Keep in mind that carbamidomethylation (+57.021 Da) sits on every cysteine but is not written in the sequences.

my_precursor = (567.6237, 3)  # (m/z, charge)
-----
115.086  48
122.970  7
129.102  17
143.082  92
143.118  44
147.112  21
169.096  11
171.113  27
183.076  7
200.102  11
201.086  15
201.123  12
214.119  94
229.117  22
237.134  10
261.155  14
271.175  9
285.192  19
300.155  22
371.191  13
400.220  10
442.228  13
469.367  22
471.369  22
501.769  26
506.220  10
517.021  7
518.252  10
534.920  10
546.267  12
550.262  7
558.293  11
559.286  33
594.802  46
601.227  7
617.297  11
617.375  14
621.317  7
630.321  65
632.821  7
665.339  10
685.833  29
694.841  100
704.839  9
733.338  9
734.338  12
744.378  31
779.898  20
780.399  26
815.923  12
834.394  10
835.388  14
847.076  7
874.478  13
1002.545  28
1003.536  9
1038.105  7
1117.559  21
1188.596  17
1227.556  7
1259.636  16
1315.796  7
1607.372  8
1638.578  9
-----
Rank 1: AAAVEAAN(deam)GAEQTRVNK (99%)
Calculated monoisotopic mass: 1699.8489 Da | Precursor mass error: +0.2 ppm | Intensity explained: 74% | Cleavages seen: 11 of 16 | Source protein: Smoothelin (SMTN, P53814) | Taxon: Homo sapiens
What each peak is:
a2: 115.09
y1-H2O: 129.10
b2: 143.08
int(AV-CO): 143.12
y1: 147.11
int(AV): 171.11
int(EA-H2O): 183.08
int(EA): 201.09
int(VE-CO): 201.12
b3: 214.12
int(VE): 229.12
y2: 261.16
int(AVE): 300.16
int(AAVE): 371.19
b5: 442.23
y9^2+: 501.77
y10^2+: 559.29
y11^2+: 594.80
y5: 617.38
y12-H2O^2+: 621.32
y12^2+: 630.32
y13-H2O^2+: 685.83
y13^2+: 694.84
y14^2+: 744.38
y15^2+: 779.90
y15^2+ isotope: 780.40
y7: 874.48
y9: 1002.55
y10: 1117.56
y11: 1188.60
y12: 1259.64

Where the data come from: The biological source of the sample is Homo sapiens. The data were collected using HCD fragmentation.